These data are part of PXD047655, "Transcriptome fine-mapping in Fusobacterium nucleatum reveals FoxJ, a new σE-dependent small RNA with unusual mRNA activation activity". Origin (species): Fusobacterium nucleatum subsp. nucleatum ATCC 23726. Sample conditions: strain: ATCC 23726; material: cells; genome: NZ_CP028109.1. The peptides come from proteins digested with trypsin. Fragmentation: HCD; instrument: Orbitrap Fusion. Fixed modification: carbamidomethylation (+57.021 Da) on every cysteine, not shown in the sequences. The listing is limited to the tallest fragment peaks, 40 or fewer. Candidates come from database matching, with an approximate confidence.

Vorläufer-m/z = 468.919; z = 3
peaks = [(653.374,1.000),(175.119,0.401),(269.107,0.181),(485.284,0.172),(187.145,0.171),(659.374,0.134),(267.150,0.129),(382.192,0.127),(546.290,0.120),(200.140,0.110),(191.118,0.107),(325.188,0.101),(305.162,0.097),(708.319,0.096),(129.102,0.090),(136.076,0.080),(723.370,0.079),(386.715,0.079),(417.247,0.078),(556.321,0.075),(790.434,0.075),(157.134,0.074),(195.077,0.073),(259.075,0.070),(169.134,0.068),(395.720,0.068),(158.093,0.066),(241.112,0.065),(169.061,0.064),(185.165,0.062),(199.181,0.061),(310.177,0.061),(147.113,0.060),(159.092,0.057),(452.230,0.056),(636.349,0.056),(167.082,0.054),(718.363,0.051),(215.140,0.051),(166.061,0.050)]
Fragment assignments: 175.119 y1+ +R | 485.284 y4+ +PVN | 556.321 y5+ +A | 653.374 y6+ +P | 790.434 y7+ +H | 395.720 y7++ | 158.093 y1-NH3+ | 636.349 y6-NH3+ | 169.061 b2-H2O+ | 241.112 MH-CO internal | 269.107 MH internal | 382.192 IMH internal
Candidate peptides:
  EGAIIMHPAPVNR 0.90
PTMs: none
Elemental formula: C61H101N19O17S
Calculated monoisotopic mass: 1403.7344 Da
Share of listed intensity explained: 50%
Backbone bonds with an ion: 5 of 12
Protein match: Aspartate carbamoyltransferase catalytic subunit (pyrB, Q8RG89)
Protein positions: 252-264
Observed mass: 1403.735 Da
Residues whose order the peaks leave open: E1-M6, P10-N12